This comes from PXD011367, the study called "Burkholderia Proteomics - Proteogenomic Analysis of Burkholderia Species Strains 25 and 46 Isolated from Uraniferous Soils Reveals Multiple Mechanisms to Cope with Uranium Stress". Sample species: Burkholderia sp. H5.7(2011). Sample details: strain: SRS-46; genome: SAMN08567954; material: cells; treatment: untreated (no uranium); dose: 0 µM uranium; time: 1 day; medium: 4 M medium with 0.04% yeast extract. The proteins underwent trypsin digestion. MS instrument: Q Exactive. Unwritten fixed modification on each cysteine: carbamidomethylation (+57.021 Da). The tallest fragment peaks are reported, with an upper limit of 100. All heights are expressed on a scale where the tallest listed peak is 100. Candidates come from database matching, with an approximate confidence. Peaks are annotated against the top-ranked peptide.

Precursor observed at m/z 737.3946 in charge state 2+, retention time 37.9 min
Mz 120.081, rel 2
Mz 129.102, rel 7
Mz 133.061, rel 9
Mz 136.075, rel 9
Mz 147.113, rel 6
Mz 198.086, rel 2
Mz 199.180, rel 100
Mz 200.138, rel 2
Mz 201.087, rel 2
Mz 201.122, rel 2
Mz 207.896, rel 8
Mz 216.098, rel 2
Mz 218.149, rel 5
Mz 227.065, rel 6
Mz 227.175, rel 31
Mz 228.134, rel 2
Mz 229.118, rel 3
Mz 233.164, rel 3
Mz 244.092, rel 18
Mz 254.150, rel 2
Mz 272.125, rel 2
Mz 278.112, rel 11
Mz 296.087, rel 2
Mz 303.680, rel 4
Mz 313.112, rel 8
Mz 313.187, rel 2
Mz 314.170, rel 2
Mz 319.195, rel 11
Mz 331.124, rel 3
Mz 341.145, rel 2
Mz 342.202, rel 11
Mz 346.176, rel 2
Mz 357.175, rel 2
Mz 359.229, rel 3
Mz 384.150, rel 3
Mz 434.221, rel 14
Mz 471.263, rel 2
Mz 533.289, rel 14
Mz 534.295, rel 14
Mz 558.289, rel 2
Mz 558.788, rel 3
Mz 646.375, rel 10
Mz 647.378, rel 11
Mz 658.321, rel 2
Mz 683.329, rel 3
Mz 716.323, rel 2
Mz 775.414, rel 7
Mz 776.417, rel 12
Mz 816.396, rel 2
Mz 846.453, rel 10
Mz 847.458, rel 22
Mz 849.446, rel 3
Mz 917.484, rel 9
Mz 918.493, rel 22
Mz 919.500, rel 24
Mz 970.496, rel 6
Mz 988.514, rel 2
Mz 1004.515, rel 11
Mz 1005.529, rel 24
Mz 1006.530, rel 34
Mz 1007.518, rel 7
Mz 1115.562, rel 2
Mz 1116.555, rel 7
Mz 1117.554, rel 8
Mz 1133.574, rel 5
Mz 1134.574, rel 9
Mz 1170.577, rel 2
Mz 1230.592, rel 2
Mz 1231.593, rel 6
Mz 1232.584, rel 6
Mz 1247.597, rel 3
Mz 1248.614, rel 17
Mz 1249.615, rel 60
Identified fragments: y1 +K at 147.113 | y2 +A at 218.149 | y3 +T at 319.195 | y4 +D at 434.221 | y5 +V at 533.289 | y6 +I at 646.375 | y7 +E at 775.414 | y8 +A at 846.453 | y9 +A at 917.484 | y10 +S at 1004.515 | y12 +DQ at 1247.597 | b2 +LI at 227.175 | b3 +D at 342.202 | y1-H2O at 129.102 | y2-H2O at 200.138 | y2-NH3 at 201.122 | y11-NH3 at 1115.562 | y11-NH3(2+) at 558.289 | y12-NH3 at 1230.592 | a2 at 199.180 | internal DQS-H2O at 313.112 | internal AEI at 314.170 | internal DQS at 331.124 | internal IDQ at 357.175 | y11-NH3(2+) isotope at 558.788
Proposed peptides:
1) LIDQSAAEIVDTAK | 99%
Modified residues: none; Chemical formula: C63H108N16O24; Theoretical neutral mass: 1472.7722 Da; Bond coverage: 12 of 13; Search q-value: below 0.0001; Protein: Small ribosomal subunit protein uS10 (rpsJ, A0A081V0Y7); Residues: 17-30; Residues whose order the peaks leave open: none